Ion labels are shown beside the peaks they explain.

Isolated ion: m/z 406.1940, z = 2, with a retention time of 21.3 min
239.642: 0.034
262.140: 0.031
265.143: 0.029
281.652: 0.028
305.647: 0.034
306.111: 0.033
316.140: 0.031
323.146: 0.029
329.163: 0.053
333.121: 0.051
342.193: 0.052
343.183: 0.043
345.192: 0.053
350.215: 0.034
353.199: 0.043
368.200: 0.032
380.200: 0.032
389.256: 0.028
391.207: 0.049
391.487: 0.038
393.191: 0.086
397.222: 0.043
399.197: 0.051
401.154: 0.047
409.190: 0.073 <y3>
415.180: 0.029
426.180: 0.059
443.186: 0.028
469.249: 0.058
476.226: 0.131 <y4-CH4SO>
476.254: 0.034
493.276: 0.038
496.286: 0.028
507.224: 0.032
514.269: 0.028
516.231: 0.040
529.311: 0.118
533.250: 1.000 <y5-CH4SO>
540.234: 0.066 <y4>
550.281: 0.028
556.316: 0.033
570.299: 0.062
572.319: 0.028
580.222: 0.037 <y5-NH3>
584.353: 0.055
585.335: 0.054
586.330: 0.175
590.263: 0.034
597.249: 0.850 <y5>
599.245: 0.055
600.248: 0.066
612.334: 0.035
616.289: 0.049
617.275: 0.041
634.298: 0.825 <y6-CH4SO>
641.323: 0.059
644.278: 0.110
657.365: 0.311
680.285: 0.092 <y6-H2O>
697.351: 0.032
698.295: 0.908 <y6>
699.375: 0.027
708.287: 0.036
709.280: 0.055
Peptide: LTGMSM[Oxidation]R
Assignment confidence: 0.55
Runners-up: LTGM[Oxidation]SMR (prob. 0.45)
Protein match: NAD-dependent glyceraldehyde-3-phosphate dehydrogenase (gap, A0AB35CA05)
Residues: 228-234
Observed mass: 810.373 Da

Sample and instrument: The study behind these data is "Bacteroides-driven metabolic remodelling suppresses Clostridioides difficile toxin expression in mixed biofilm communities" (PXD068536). Taxonomy: Phocaeicola dorei CL02T00C15. Conditions of this sample: strain: CL02T00C15; medium: SAB+ broth. The protease used was trypsin. The peptides were measured on timsTOF Pro.